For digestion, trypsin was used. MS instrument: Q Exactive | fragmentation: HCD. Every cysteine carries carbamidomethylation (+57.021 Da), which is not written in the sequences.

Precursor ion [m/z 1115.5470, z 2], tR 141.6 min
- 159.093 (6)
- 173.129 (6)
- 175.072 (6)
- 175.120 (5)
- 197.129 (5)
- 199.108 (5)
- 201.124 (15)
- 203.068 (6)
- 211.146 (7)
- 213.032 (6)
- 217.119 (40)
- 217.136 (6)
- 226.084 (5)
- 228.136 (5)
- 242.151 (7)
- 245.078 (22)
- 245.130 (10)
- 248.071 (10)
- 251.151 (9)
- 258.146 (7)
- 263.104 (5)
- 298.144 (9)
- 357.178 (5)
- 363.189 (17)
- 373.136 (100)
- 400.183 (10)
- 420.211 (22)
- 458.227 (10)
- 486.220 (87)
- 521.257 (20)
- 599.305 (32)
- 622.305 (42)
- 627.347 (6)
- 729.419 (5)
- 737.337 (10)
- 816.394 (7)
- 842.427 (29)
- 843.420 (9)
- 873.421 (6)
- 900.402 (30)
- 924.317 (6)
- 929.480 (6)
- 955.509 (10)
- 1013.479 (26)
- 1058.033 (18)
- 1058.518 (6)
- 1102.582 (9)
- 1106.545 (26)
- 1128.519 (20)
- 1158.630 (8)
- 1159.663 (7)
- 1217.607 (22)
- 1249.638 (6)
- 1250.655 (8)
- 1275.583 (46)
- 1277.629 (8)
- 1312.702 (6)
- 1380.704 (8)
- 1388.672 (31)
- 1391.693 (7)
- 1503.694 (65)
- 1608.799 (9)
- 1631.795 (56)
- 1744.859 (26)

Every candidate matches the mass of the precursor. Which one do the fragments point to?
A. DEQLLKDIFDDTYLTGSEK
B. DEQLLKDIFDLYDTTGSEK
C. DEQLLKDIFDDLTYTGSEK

B, sequence DEQLLKDIFDLYDTTGSEK.

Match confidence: very strong
Peak labels: 242.151 int QL; 245.078 b(2); 258.146 y(2)-H2O; 263.104 int FD; 363.189 y(3); 373.136 b(3); 420.211 y(4); 458.227 a(4); 486.220 b(4); 521.257 y(5); 599.305 b(5); 622.305 y(6); 737.337 y(7); 816.394 y(14)++; 842.427 b(7); 900.402 y(8); 929.480 y(16)++; 955.509 b(8); 1013.479 y(9); 1058.033 y(18)++; 1102.582 b(9); 1106.545 precursor-H2O++; 1128.519 y(10); 1217.607 b(10); 1275.583 y(11); 1312.702 b(11)-H2O; 1388.672 y(12); 1503.694 y(13); 1608.799 b(13); 1631.795 y(14); 1744.859 y(15)